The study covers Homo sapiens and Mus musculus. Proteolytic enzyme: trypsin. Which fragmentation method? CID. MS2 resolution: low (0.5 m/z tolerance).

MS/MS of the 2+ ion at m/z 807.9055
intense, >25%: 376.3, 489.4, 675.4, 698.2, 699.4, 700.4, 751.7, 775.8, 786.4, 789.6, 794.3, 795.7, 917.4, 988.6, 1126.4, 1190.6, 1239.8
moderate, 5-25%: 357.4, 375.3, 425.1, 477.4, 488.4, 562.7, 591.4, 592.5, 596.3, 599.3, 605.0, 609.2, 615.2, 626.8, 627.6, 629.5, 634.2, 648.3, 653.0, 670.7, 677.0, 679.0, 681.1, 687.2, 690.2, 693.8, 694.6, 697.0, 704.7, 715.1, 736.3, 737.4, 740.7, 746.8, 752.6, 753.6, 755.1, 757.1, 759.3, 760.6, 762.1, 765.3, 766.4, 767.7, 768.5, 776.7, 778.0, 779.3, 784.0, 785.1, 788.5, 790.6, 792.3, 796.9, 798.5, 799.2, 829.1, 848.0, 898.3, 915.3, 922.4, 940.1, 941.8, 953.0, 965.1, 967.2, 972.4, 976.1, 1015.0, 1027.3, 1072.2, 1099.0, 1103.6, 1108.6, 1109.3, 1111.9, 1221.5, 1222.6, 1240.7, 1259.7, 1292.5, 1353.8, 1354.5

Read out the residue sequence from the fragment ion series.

Precursor neutral mass is 1613.796 Da (m/z 807.9055, charge state 2+).

Starting from water plus a proton (19.018), the y series reads from the C-terminus:
y1 376.3: +357.3 = K(+229.16)
y2 489.4: +113.1 = L/I
y3 675.4: +186.0 = W
y5 917.4: +242.0 = maybe E + L/I, or N + Q; order not shown
y6 988.6: +71.2 = A
y7 1103.6: +115.0 = D
y8 1190.6: +87.0 = S
y9 1353.8: +163.2 = Y
Delta (MH+ - last y): 261.0 = maybe C(+57.02) + T, or F + N, or M(+15.99) + N; order not shown

b series (read from the N-terminus; start 1.007, a proton):
b ion 425.1: +424.1 = an unassigned stretch
b ion 698.2: +273.1 = maybe C(+57.02) + L/I, or S + W; order not shown
b ion 1126.4: +428.2 = maybe A + K(+229.16); order not shown
(MH+ - H2O) less the final b ion: 470.4 = maybe K(+229.16) + L/I; order not shown

So far the sequence reads <261.0>YSDA<242.0>WLK[+229.1629], with masses in place of the unread parts. L is written for L/I.

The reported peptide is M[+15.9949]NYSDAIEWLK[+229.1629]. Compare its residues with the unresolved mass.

The gap of 261.0 is M[+15.9949]N, calculated 261.078.
The gap of 242.0 is IE, calculated 242.127.
Calculated mass 1613.796 Da; observed 1613.796 Da.

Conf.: almost certain, 99%
Labelled peaks:
y1+ 376.3
b3+ 425.1
y2+ 489.4
b5-H2O+ 609.2
y3+ 675.4
b6+ 698.2
b7-NH3+ 794.3
y5+ 917.4
b8-H2O+ 922.4
y6+ 988.6
y7+ 1103.6
b9-NH3+ 1109.3
b9+ 1126.4
y8+ 1190.6
b10-H2O+ 1221.5
b10-H2O+ isotope 1222.6
y9+ 1353.8